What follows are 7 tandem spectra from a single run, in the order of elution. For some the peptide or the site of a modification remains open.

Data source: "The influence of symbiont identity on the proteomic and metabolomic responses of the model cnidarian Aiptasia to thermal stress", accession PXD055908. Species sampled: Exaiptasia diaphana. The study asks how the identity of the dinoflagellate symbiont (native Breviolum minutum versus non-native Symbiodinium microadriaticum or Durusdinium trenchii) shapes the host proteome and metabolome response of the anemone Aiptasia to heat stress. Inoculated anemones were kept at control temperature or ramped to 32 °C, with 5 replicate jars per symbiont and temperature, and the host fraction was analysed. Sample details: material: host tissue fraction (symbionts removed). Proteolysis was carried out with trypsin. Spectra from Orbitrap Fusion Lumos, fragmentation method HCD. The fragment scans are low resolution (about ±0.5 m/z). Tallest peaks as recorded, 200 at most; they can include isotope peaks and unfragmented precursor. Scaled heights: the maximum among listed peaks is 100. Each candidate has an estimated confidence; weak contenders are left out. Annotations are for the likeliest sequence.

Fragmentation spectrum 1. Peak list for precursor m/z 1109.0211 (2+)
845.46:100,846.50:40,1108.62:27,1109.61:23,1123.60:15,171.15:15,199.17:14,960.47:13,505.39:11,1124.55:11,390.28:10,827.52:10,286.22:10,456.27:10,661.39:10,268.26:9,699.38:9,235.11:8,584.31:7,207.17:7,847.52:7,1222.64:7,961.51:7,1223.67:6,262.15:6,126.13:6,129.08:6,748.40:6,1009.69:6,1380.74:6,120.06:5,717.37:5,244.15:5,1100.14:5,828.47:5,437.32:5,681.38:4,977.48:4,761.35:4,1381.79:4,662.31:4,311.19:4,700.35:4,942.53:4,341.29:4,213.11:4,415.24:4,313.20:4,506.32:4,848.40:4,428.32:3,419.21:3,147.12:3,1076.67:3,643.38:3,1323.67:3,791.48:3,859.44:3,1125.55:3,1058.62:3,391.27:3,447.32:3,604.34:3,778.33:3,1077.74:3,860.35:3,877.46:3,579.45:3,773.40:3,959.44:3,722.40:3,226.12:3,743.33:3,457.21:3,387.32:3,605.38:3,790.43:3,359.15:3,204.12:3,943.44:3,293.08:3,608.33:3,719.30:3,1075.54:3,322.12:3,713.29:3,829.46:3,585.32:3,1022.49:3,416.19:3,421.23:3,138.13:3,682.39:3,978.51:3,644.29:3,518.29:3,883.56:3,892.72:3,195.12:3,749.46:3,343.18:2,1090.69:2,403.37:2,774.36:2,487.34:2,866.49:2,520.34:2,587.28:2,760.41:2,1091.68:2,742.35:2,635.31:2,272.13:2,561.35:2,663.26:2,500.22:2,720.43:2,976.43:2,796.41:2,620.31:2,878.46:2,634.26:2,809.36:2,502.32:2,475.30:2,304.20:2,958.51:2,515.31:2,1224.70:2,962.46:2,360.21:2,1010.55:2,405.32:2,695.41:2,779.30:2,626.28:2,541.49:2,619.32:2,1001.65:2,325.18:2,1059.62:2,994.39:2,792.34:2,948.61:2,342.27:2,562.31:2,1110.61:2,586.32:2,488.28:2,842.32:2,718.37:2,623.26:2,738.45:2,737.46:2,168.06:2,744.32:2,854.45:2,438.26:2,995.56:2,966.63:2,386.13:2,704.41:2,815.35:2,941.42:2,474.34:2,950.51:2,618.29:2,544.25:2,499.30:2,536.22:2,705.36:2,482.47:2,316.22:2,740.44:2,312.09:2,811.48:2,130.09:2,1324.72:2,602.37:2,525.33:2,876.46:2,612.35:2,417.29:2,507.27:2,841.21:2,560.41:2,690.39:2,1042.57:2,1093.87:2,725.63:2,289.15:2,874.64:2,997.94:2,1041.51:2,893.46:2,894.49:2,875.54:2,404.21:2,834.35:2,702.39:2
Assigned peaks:
y1 +K: 147.12
y2 +D: 262.15
y3 +K: 390.28
y4 +D: 505.39
y5 +V: 604.34
y6 +G: 661.39
y7 +S: 748.40
y8 +P: 845.46
y9 +D: 960.47
y10 +Y: 1123.60
y11 +V: 1222.64
y12 +T: 1323.67
y13 +G: 1380.74
b2 +VV: 199.17
b3 +S: 286.22
b5 +FS: 520.34
b6 +D: 635.31
b7 +S: 722.40
b10 +NGT: 994.39
y2-H2O: 244.15
y4-H2O: 487.34
y6-H2O: 643.38
y8-H2O: 827.52
y9-H2O: 942.53
b3-H2O: 268.26
b4-H2O: 415.24
b5-H2O: 502.32
b10-H2O: 976.43
b10-NH3: 977.48
b11-H2O: 1075.54
a2: 171.15
a4: 405.32
imm. F: 120.06
y3 isotope: 391.27
y4 isotope: 506.32
y6 isotope: 662.31
y7 isotope: 749.46
y8 isotope: 846.50
y9 isotope: 961.51
b10-NH3 isotope: 978.51
y10 isotope: 1124.55
y11 isotope: 1223.67
y12 isotope: 1324.72
y13 isotope: 1381.79
Likeliest peptide: VVSFSDSNGTVYDPSGVDKDK at M+1
Est. probability: 0.98
Calculated monoisotopic mass: 2215.0281 Da | Share of listed intensity explained: 45% | Bonds covered: 18 of 20 | Protein match: Glutamate dehydrogenase (A0A913XDK2) | Position in protein: 260-280

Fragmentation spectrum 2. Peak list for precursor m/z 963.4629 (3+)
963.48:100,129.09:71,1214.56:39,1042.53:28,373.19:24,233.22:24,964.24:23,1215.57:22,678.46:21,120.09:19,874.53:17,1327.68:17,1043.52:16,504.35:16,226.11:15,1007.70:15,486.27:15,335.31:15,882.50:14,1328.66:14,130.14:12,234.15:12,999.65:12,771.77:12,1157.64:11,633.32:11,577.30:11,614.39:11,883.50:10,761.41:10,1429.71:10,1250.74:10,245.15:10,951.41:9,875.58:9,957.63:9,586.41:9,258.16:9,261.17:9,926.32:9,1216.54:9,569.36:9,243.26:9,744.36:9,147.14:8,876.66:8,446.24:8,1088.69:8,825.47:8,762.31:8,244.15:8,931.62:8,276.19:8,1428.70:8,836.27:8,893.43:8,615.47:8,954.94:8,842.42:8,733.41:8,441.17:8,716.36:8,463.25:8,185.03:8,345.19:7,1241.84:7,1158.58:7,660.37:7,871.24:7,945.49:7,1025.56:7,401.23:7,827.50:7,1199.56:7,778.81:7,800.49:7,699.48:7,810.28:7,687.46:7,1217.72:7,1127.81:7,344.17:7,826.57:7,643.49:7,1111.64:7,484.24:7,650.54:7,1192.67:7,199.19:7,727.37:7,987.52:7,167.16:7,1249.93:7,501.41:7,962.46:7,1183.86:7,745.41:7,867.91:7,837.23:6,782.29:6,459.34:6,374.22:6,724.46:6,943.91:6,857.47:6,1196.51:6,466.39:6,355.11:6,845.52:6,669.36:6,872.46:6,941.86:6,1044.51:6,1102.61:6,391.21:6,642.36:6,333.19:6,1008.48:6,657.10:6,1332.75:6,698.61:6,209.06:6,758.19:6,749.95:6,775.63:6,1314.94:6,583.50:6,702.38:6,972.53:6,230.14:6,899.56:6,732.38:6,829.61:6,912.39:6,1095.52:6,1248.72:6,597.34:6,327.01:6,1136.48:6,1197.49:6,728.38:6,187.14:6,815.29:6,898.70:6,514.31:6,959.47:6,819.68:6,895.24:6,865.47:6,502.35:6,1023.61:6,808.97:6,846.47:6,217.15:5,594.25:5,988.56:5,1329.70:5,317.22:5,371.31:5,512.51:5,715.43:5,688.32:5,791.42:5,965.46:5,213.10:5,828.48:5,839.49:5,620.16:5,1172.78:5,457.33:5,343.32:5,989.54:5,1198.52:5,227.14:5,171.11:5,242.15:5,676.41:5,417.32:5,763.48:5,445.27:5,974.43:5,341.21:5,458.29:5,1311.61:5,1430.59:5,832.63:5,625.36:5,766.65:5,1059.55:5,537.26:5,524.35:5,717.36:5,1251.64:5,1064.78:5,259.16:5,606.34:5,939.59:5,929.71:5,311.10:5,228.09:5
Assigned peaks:
y1 +K: 147.14
y3 +TS: 335.31
y4 +Q: 463.25
y5 +N: 577.30
y6 +T: 678.46
y7 +F: 825.47
y8 +G: 882.50
y9 +C(+57.02): 1042.53
y10 +D: 1157.64
y11 +G: 1214.56
y13 +TL: 1428.70
y16++ +DNK: 893.43
y18++ +LD: 1007.70
y21++ +EQI: 1192.67
b2 +LF: 261.17
b4 +KD: 504.35
b5 +E: 633.32
b6 +Q: 761.41
b7 +I: 874.53
b8 +L: 987.52
b9 +D: 1102.61
y1-H2O: 129.09
y2-NH3: 217.15
y4-H2O: 445.27
y6-H2O: 660.37
y8-NH3: 865.47
b2-H2O: 243.26
b3-H2O: 371.31
a2: 233.22
y12 or b23++: 1327.68
imm. F: 120.09
b7 isotope: 875.58
y9 isotope: 1043.52
y10 isotope: 1158.58
y11 isotope: 1215.57
Likeliest peptide: LFKDEQILDDNKTLGDC(+57.02)GFTNQTSK at M+1
Est. probability: 0.99
Calculated monoisotopic mass: 2886.3706 Da | Share of listed intensity explained: 29% | Bonds covered: 18 of 24

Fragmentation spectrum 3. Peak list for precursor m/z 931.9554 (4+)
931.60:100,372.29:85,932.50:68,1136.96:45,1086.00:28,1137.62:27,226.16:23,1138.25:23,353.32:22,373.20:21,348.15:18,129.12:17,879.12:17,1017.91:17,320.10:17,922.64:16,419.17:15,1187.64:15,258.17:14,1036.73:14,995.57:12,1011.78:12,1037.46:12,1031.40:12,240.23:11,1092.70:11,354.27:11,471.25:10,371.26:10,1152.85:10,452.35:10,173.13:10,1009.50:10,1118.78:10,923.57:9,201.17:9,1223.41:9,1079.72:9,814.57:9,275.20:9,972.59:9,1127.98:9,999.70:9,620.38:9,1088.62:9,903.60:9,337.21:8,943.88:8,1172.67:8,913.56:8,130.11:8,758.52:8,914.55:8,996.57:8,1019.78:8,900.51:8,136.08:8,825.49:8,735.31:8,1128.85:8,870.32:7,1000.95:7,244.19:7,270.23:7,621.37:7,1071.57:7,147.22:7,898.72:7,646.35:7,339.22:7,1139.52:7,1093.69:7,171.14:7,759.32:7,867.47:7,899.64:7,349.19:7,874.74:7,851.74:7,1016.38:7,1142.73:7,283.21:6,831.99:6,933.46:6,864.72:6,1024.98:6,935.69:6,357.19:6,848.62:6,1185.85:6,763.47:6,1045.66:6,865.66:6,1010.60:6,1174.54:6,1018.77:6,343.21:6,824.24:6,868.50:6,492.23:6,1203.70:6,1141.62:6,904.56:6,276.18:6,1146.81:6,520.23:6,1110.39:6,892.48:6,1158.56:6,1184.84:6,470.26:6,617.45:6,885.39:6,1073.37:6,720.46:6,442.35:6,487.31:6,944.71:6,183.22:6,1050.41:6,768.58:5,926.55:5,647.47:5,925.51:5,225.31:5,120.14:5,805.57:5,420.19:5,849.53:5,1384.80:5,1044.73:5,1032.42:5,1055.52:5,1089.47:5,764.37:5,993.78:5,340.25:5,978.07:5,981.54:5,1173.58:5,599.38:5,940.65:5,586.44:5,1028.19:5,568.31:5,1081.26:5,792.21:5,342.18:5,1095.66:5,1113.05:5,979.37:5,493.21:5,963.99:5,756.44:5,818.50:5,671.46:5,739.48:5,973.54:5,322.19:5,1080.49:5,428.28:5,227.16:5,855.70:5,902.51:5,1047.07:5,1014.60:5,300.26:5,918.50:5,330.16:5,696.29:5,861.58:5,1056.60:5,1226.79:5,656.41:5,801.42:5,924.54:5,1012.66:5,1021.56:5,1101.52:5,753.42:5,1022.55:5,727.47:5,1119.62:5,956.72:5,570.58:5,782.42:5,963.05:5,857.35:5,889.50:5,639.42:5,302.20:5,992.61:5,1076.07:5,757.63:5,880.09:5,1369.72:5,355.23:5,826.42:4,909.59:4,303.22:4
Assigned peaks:
y1 +K: 147.22
y2 +Q: 275.20
y3 +P: 372.29
y4 +V: 471.25
y7 +C(+57.02)QY: 922.64
y8 +S: 1009.50
y9 +Y: 1172.67
y16++: 999.70
y18++ +SV: 1092.70
y27+++: 1036.73
y28+++ +F: 1086.00
b2 +LG: 171.14
b3 +V: 270.23
b4 +T: 371.26
b5 +V: 470.26
b16++: 814.57
y1-H2O: 129.12
y2-NH3: 258.17
b5-H2O: 452.35
imm. F: 120.14
imm. Y: 136.08
y3 isotope: 373.20
y7 isotope: 923.57
y8 isotope: 1010.60
y9 isotope: 1173.58
Likeliest peptide: LGVTVFGPGKVEQEVSVKDNDDHTYSC(+57.02)QYVPQK at M+1
Est. probability: 0.98
Calculated monoisotopic mass: 3722.7886 Da | Share of listed intensity explained: 20% | Bonds covered: 15 of 32 | Protein match: Calponin-homology (CH) domain-containing protein (A0A913WYH0) | Position in protein: 609-641

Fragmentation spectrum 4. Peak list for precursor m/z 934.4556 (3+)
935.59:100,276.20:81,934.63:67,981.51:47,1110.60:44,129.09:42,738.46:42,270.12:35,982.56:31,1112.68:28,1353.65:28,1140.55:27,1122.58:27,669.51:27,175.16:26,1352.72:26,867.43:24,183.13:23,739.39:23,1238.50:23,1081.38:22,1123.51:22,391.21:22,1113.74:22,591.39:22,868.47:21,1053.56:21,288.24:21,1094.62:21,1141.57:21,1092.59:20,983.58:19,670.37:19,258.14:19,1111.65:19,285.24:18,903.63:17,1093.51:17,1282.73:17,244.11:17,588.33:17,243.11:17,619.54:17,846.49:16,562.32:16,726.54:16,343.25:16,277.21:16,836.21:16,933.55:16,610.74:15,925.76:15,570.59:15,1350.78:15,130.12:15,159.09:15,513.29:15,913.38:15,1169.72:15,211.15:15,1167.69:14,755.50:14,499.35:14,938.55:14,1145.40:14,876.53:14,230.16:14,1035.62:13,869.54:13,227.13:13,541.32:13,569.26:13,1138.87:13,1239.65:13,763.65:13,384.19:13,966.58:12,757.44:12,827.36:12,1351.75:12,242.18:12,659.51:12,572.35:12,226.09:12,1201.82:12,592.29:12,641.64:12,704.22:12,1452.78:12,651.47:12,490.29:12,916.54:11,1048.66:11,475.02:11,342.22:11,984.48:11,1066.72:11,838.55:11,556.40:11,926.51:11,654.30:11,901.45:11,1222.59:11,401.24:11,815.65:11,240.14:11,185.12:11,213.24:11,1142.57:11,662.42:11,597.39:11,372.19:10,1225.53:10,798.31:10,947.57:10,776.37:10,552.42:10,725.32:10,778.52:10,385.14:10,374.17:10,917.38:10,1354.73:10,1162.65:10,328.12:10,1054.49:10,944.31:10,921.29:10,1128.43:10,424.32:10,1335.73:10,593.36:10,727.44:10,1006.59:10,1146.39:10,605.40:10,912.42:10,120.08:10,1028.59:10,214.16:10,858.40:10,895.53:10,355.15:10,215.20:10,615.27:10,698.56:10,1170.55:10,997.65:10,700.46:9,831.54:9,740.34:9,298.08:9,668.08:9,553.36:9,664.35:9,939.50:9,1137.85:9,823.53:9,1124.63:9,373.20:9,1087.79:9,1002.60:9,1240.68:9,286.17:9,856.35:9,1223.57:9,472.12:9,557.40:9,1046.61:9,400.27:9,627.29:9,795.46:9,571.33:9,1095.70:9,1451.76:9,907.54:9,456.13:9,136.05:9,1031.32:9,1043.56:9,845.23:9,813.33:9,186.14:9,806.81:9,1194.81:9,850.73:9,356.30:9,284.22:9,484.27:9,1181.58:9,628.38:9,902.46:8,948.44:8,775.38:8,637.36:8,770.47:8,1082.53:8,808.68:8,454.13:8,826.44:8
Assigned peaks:
y1 +R: 175.16
y2 +T: 276.20
y3 +D: 391.21
y4 +V: 490.29
y5 +T: 591.39
y6 +F: 738.46
y7 +E: 867.43
y8 +N: 981.51
y9 +E: 1110.60
y11 +NQ: 1352.72
y12 +V: 1451.76
y14++ +PI: 831.54
b2 +(+57.02)-VK: 285.24
b4 +VD: 499.35
b5 +G: 556.40
b6 +L: 669.51
b8 +GP: 823.53
b9 +D: 938.55
b10 +D: 1053.56
b11 +S: 1140.55
b12++ +P: 619.54
b13 +I: 1350.78
b16++ +VNQ: 846.49
y9-H2O: 1092.59
b6-H2O: 651.47
b11-H2O: 1122.58
a1: 129.09
y12++ or b7: 726.54
imm. F: 120.08
y6 isotope: 739.39
b9 isotope: 939.50
y8 isotope: 982.56
b10 isotope: 1054.49
y9 isotope: 1111.65
b11-H2O isotope: 1123.51
b11 isotope: 1141.57
b13 isotope: 1351.75
Likeliest peptide: (+57.02)-VKVDGLGPDDSPIVNQENEFTVDTR
Est. probability: 0.70

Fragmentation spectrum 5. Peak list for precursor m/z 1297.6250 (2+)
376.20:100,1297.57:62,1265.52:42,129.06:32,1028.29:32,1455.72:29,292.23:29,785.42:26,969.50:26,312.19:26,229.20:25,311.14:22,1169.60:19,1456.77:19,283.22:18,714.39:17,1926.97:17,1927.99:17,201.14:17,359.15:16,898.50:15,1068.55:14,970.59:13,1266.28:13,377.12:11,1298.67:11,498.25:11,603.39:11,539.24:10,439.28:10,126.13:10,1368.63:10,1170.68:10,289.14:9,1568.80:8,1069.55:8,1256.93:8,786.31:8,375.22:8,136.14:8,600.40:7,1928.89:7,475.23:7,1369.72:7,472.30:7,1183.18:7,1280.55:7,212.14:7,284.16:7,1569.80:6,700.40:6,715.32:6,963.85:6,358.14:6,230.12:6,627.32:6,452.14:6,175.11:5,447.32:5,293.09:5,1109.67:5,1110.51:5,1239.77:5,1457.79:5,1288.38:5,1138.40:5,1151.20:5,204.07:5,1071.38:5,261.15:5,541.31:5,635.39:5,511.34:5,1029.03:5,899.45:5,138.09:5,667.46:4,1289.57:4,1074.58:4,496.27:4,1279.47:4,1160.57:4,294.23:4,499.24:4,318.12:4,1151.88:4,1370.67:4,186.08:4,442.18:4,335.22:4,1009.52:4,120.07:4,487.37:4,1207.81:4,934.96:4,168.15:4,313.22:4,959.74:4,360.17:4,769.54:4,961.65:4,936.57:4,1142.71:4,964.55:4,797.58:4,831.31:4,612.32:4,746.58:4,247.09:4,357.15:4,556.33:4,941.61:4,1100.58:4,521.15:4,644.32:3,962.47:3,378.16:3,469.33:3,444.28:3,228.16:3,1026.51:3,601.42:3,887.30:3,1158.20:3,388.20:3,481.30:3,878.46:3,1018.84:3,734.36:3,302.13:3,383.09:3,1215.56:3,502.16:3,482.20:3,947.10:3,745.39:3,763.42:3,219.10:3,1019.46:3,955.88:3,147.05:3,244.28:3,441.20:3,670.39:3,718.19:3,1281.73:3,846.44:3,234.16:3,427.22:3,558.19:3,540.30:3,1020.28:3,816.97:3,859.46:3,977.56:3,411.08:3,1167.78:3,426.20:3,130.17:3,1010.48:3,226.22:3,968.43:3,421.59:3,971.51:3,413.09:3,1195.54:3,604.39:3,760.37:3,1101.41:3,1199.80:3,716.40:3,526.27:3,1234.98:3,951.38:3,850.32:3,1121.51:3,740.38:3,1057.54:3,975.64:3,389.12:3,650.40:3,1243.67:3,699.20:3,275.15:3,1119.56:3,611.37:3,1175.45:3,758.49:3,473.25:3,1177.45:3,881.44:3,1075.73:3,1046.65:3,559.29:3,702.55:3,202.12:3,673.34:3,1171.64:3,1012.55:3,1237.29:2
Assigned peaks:
y1 +R: 175.11
y2 +C(+57.02): 335.22
y3 +Y: 498.25
y4 +E: 627.32
y5 +S: 714.39
y6 +A: 785.42
y7 +L: 898.50
y8 +A: 969.50
y9 +V: 1068.55
y10 +T: 1169.60
y12 +AQ: 1368.63
y13 +S: 1455.72
y14 +I: 1568.80
y17 +PNF: 1926.97
y18++ +K: 1028.29
b2 +DI: 229.20
b3 +M(+15.99): 376.20
b4 +Y: 539.24
b7 +KPN: 878.46
y2-NH3: 318.12
y7-NH3: 881.44
b3-H2O: 358.14
b3-NH3: 359.15
b4-H2O: 521.15
b5-NH3: 650.40
a2: 201.14
a4: 511.34
imm. F: 120.07
imm. Y: 136.14
b3-NH3 isotope: 360.17
b3 isotope: 377.12
y3 isotope: 499.24
b4 isotope: 540.30
y5 isotope: 715.32
y6 isotope: 786.31
y7 isotope: 899.45
y8 isotope: 970.59
y9 isotope: 1069.55
y10 isotope: 1170.68
y12 isotope: 1369.72
y13 isotope: 1456.77
y14 isotope: 1569.80
y17 isotope: 1927.99
Likeliest peptide: DIM(+15.99)YKPNFISAQTVALASEYC(+57.02)R at M+1
Est. probability: 0.99
Calculated monoisotopic mass: 2592.2352 Da | Share of listed intensity explained: 40% | Bonds covered: 18 of 21 | Protein match: Neurexin-4 (A0A913WRN9) | Position in protein: 504-525

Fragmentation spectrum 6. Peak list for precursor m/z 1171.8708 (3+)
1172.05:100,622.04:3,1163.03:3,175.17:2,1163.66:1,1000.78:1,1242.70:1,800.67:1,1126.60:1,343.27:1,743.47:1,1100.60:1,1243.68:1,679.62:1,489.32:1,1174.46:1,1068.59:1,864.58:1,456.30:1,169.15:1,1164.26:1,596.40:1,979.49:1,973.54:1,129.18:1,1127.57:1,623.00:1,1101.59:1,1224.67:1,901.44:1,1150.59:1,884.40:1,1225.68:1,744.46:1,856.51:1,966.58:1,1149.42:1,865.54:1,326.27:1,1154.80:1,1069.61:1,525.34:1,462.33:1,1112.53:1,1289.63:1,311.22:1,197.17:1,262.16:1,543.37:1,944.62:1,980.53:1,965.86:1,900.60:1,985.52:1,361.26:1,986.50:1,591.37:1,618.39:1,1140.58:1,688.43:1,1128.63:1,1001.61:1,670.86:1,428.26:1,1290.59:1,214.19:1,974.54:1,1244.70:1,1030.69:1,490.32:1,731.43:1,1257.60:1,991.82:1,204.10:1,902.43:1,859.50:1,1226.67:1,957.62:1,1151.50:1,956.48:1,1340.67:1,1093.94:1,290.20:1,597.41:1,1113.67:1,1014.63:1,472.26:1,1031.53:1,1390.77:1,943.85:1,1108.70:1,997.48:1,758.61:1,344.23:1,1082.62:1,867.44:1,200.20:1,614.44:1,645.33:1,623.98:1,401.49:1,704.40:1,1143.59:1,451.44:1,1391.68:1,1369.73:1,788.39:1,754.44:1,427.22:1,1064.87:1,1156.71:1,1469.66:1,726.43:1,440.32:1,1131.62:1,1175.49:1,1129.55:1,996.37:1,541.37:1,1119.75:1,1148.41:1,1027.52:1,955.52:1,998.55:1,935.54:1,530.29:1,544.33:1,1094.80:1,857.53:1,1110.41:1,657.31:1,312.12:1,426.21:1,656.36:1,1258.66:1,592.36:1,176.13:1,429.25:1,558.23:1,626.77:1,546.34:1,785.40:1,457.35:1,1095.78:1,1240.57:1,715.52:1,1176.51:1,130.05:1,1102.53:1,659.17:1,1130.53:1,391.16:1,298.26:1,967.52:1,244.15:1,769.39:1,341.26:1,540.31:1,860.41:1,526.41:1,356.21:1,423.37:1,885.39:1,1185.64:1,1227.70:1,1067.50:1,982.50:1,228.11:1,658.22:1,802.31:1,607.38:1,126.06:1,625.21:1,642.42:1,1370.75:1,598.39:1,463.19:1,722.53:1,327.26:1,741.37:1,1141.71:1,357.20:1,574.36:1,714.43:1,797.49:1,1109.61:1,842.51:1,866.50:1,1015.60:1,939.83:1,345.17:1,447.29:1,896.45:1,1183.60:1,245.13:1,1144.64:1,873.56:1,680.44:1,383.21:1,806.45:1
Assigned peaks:
y1 +R: 175.17
y2 +S: 262.16
y3 +V: 361.26
y4 +T: 462.33
y5 +E: 591.37
y6 +L: 704.40
y7 +C(+57.02): 864.58
y8 +D: 979.49
y9 +F: 1126.60
y10 +Y: 1289.63
y11 +T: 1390.77
b2 +NI: 228.11
b3 +Q: 356.21
b4 +A: 427.22
b6 +M(+15.99)N: 688.43
b7 +N: 802.31
b8 +V: 901.44
b9 +L: 1014.63
b10 +E: 1143.59
b11 +N: 1257.60
y3-H2O: 343.27
b8-NH3: 884.40
y4 isotope: 463.19
y7 isotope: 865.54
b8-NH3 isotope: 885.39
b8 isotope: 902.43
y8 isotope: 980.53
b9 isotope: 1015.60
y9 isotope: 1127.57
b10 isotope: 1144.64
b11 isotope: 1258.66
y10 isotope: 1290.59
y11 isotope: 1391.68
Likeliest peptide: NIQAM(+15.99)NNVLENPVEPVNDDTYFDC(+57.02)LETVSR at M+1
Est. probability: 0.99
Calculated monoisotopic mass: 3511.5872 Da | Share of listed intensity explained: 6% | Bonds covered: 20 of 29 | Protein match: Talin (A0A913YQ65) | Position in protein: 1391-1420

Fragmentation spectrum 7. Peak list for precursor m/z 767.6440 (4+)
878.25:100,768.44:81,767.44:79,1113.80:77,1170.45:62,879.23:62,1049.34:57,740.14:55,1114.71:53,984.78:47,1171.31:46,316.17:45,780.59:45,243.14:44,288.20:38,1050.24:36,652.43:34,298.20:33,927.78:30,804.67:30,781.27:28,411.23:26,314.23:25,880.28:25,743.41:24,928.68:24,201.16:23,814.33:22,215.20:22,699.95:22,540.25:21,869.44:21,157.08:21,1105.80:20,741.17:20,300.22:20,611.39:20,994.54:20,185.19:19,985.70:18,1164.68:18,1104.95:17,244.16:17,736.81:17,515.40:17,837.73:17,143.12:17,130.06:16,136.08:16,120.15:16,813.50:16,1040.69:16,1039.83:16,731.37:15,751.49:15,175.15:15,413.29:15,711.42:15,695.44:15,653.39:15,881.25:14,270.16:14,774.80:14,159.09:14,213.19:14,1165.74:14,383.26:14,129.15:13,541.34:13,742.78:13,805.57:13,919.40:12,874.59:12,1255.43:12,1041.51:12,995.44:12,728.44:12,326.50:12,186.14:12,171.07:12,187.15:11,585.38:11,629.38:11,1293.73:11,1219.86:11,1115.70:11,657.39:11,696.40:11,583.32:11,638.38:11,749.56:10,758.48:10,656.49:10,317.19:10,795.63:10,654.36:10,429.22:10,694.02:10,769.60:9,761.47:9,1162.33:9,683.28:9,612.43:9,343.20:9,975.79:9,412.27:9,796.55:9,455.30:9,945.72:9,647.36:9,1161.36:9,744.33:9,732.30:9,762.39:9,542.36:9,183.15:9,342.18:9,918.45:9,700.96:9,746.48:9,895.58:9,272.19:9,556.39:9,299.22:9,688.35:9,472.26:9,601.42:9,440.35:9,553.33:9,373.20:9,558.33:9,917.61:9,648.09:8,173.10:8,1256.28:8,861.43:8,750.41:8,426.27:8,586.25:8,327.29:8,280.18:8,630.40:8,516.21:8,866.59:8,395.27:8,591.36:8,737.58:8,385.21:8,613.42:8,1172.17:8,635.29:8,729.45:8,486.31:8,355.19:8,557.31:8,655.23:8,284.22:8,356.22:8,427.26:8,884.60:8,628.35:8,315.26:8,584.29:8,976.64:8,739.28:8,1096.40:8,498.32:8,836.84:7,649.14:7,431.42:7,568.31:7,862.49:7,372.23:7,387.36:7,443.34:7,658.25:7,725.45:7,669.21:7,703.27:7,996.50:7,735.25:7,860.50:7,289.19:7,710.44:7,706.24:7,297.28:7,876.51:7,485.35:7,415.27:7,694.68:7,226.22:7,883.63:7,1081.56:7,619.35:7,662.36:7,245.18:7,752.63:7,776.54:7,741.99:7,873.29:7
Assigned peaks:
y1 +R: 175.15
y2 +L: 288.20
y3 +V: 387.36
y4 +Q: 515.40
y5 +H: 652.43
y6 +V: 751.49
y8 +DQ: 994.54
y10 +GL: 1164.68
y11 +E: 1293.73
y13++ +GK: 740.14
y14++ +E: 804.67
y15++ +F: 878.25
y16++ +V: 927.78
y17++ +N: 984.78
y18++ +E: 1049.34
y19++ +E: 1113.80
y20++ +L: 1170.45
y20+++: 780.59
y21++ +V: 1219.86
y22++ +A: 1255.43
b2 +EW: 316.17
b3 +I: 429.22
b4 +E: 558.33
b5 +A: 629.38
b6 +V: 728.44
b2-H2O: 298.20
b3-H2O: 411.23
b6-H2O: 710.44
b9-H2O: 1081.56
imm. F: 120.15
imm. W: 159.09
b3-H2O isotope: 412.27
y5 isotope: 653.39
y6 isotope: 752.63
y8 isotope: 995.44
y10 isotope: 1165.74
Likeliest peptide: EWIEAVLEENVFEGKEGLDQVHQVLR at M+1
Est. probability: 0.98
Calculated monoisotopic mass: 3065.5458 Da | Share of listed intensity explained: 31% | Bonds covered: 21 of 25 | Protein match: Calponin-homology (CH) domain-containing protein (A0A913WXR1) | Position in protein: 32-57